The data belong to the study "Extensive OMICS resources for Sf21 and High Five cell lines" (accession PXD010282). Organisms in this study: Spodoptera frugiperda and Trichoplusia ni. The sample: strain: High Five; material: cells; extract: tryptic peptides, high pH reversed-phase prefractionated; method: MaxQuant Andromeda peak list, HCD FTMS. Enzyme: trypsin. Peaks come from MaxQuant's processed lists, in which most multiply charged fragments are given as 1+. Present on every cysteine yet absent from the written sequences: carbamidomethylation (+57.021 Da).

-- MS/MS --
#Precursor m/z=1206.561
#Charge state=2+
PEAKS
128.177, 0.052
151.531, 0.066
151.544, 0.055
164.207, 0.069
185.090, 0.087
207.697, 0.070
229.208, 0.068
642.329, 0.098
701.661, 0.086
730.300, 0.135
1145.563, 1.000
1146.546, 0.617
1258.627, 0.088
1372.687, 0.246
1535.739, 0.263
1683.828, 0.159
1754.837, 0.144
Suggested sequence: DPEGPYAFYNIPYATAPTGPDR (prob. 0.90)
Elemental formula: C111H154N26O35
Explained intensity: 58%
Bond coverage: 6 of 21
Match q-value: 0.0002
Protein match: Carboxylic ester hydrolase (LOC113492797, A0A7E5VDC0)
Position in protein: 41-62
Observed mass: 2411.107 Da
Residues whose order the peaks leave open: D1-A7, P12-A16, P17-R22
Fragment annotation: a2 (185.090), y6 (642.329), b7 (730.300), y11 (1145.563), y12 (1258.627), y13 (1372.687), y14 (1535.739)